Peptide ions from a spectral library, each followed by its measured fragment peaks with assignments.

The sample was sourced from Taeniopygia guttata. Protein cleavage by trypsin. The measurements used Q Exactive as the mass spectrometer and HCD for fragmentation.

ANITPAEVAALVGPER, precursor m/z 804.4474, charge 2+
115.087	5	?
120.081	37	?
126.055	5	?
129.102	19	?
130.065	6	?
130.086	10	?
134.291	5	?
136.076	23	?
141.066	5	?
141.102	9	int PA-CO
147.113	13	?
158.093	4	a2
159.091	10	?
169.061	8	b2-NH3
169.097	10	int PA
171.112	7	int VA
175.119	20	y1
185.165	7	int LV-CO
186.087	60	b2
186.124	6	?
197.128	7	int IT-H2O
199.181	16	?
200.139	6	int NI-CO
201.123	5	?
203.117	5	?
204.134	7	?
213.159	5	int LV
214.155	5	?
215.139	18	int IT
216.098	5	?
226.118	11	?
227.120	11	?
227.175	15	?
228.133	5	int NI
237.123	5	?
242.149	5	int VAA
254.149	5	int VGP
267.115	5	?
271.177	9	a3
298.140	11	int PAE
299.172	25	b3
317.220	7	?
329.181	5	int NIT
365.181	5	?
382.211	7	b4-H2O
383.192	13	b4-NH3
397.208	5	int PAEV
400.219	24	b4
401.215	6	y3
432.245	5	?
458.236	19	y4
557.308	9	y5
662.321	11	?
670.393	8	y6
741.424	12	y7
812.462	20	y8
813.439	12	?
814.432	7	?
911.543	12	y9
912.524	5	?
1040.583	9	y10
1111.598	5	y11
1208.663	100	y12
1309.707	12	y13
Confidence: 99%